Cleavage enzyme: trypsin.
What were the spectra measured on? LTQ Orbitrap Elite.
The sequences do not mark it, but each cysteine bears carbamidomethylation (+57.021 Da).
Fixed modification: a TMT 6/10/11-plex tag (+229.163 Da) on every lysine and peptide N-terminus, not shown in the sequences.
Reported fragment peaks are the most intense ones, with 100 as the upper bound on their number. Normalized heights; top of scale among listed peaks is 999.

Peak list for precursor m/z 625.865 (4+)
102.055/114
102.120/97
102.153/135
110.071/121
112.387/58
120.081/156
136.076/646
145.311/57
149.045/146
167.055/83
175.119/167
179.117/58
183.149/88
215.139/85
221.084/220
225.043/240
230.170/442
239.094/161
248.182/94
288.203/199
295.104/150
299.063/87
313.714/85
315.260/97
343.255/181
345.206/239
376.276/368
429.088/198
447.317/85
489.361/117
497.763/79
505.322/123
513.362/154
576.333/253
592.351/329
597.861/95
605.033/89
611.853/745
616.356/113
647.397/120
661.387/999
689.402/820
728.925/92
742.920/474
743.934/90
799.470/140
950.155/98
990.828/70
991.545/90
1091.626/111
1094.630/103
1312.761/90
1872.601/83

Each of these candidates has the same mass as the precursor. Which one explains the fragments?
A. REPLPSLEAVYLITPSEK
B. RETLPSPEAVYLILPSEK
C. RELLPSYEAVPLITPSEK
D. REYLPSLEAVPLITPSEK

REPLPSLEAVYLITPSEK, listed as A. Matching the b and y ions to the spectrum gives 9 for A, 6 for B, 7 for C and 7 for D.

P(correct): 99%
Explained peaks: 102.055 = imm. E, 136.076 = imm. Y, 215.139 = internal-IT, 230.170 = cleaved tag, 345.206 = y(4)++, 376.276 = y(1), 505.322 = y(2), 576.333 = b(8)++, 592.351 = y(3), 611.853 = b(9)++, 661.387 = b(10)++, 689.402 = y(4), 742.920 = b(11)++